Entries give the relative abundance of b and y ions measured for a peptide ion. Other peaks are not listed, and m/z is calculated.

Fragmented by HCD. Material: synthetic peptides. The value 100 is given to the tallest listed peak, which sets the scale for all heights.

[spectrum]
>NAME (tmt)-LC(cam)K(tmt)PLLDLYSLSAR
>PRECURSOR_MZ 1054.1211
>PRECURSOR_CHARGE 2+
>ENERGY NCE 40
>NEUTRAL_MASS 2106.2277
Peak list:
175.119; 30 <y1>
246.156; 6 <y2>
333.188; 7 <y3>
343.254; 22 <b1>
446.272; 4 <y4>
503.285; 20 <b2>
533.304; 7 <y5>
649.899; 74 <b7(2+)>
696.367; 6 <y6>
706.441; 23 <b8(2+)>
787.973; 11 <b9(2+)>
802.982; 2 <y12(2+)>
809.452; 100 <y7>
831.489; 10 <b10(2+)>
860.543; 18 <b3>
882.998; 5 <y13(2+)>
888.031; 2 <b11(2+)>
924.479; 8 <y8>
1037.563; 5 <y9>
1070.680; 7 <b5>
1150.647; 3 <y10>
1183.764; 5 <b6>
1247.699; 40 <y11>
1298.791; 20 <b7>
1411.875; 2 <b8>
1604.957; 2 <y12>
1764.988; 3 <y13>

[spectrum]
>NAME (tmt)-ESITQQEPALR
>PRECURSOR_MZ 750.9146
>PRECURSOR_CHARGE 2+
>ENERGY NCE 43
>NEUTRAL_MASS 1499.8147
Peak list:
175.119; 89 <y1>
288.203; 10 <y2>
359.213; 51 <b1>
446.245; 59 <b2>
456.293; 100 <y4>
559.329; 32 <b3>
585.336; 4 <y5>
660.377; 20 <b4>
713.394; 3 <y6>
788.435; 17 <b5>
841.453; 4 <y7>
916.494; 10 <b6>
942.500; 7 <y8>
1045.536; 7 <b7>
1055.584; 3 <y9>
1142.616; 8 <y10>
1326.710; 1 <b10>

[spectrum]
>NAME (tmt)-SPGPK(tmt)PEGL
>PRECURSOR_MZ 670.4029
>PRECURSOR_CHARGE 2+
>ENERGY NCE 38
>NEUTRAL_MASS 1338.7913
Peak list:
317.202; 100 <b1>
318.166; 1 <y3>
414.255; 1 <b2>
415.219; 15 <y4>
435.268; 3 <y6(2+)>
463.297; 40 <b5(2+)>
471.276; 8 <b3>
511.824; 2 <b6(2+)>
512.305; 30 <y8(2+)>
576.345; 25 <b7(2+)>
604.856; 7 <b8(2+)>
772.477; 3 <y5>
869.529; 10 <y6>
925.587; 3 <b5>
926.551; 7 <y7>
1023.604; 40 <y8>

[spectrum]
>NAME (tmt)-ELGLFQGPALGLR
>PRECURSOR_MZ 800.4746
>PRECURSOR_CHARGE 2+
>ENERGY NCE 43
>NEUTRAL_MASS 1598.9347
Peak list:
175.119; 51 <y1>
288.203; 4 <y2>
345.224; 12 <y3>
359.213; 100 <b1>
458.309; 8 <y4>
472.297; 27 <b2>
529.318; 60 <b3>
626.398; 12 <y6>
642.402; 57 <b4>
683.420; 22 <y7>
789.471; 24 <b5>
811.478; 9 <y8>
917.529; 16 <b6>
958.547; 15 <y9>
974.551; 23 <b7>
1071.631; 5 <y10>
1128.652; 14 <y11>
1142.641; 4 <b9>
1241.736; 15 <y12>

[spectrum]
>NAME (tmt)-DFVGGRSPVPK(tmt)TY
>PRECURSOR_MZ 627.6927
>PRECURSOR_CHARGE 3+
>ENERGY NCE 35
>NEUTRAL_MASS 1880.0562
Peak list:
283.129; 6 <y2>
345.197; 53 <b1>
369.223; 18 <y4(2+)>
431.243; 88 <b6(2+)>
474.759; 24 <b7(2+)>
492.266; 18 <b2>
572.819; 24 <b9(2+)>
591.334; 29 <b3>
640.387; 6 <y3>
645.872; 12 <y10(2+)>
648.355; 12 <b4>
695.406; 12 <y11(2+)>
705.377; 12 <b5>
737.440; 100 <y4>
768.940; 41 <y12(2+)>
933.561; 18 <y6>
1020.593; 12 <y7>
1144.631; 6 <b9>